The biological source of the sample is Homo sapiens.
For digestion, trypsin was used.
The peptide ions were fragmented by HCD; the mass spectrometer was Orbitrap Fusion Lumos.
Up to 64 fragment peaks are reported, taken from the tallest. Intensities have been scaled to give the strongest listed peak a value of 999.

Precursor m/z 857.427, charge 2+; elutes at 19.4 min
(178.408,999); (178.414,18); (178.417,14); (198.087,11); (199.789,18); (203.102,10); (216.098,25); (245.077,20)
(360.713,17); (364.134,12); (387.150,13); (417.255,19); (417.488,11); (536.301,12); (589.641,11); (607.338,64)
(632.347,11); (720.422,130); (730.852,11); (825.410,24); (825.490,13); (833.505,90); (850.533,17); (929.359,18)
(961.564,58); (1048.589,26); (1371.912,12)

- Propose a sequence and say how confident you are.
  1. (+304.21)-SGSALLQSQSSTED (99%)

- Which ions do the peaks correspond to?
  b5: 720.422
b6: 833.505
b4: 607.338
b7: 961.564
b8: 1048.589
GSA internal: 216.098
y2-H2O: 245.077
y3: 364.134
b3: 536.301
GSA-H2O internal: 198.087

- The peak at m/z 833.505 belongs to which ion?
  m/z 833.505 represents b6, namely the first 6 residues (SGSALL), charge 1+.

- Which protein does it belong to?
  E3 ubiquitin-protein ligase BRE1A (RNF20, Q5VTR2), residues 515 to 528.

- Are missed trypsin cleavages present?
  No, none.

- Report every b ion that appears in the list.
  b3, b4, b5, b6, b7 and b8.